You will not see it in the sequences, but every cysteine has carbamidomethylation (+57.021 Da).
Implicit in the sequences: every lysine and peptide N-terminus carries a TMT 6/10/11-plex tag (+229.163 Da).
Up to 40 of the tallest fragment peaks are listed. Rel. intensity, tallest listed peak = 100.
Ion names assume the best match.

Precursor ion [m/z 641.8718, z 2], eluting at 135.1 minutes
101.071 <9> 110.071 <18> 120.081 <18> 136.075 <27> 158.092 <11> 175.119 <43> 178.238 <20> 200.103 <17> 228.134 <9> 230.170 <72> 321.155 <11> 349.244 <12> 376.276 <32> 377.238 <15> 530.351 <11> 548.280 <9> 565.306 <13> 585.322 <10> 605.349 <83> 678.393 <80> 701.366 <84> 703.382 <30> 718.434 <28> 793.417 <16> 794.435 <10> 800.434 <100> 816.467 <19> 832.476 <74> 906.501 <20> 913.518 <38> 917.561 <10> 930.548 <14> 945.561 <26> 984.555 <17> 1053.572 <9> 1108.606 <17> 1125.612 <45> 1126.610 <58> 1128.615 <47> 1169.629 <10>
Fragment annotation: 175.119 [y1]; 565.306 [y4]; 678.393 [y5]; 793.417 [y6]; 906.501 [y7]; 377.238 [b1]; 605.349 [b3]; 718.434 [b4]; 832.476 [b5]; 945.561 [b6]; 158.092 [y1-NH3]; 321.155 [y2-NH3]; 548.280 [y4-NH3]; 349.244 [a1]; 917.561 [a6]; 228.134 [IN internal]; 120.081 [Imm-F]; 136.075 [Imm-Y]; 230.170 [tag ion]
Possible identities: {"FLDINLYR": 0.99}
Bond coverage: 7 of 7 | Taxon: Felis catus | Neutral mass: 1281.729 Da | Residues whose order the peaks leave open: none

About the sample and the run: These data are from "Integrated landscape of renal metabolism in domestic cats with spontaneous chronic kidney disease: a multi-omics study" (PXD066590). This sample is of Felis catus origin. Recorded for this sample: material: kidney medulla. Peptides were generated by digestion with trypsin. Mass spectrometer: Orbitrap Fusion Lumos.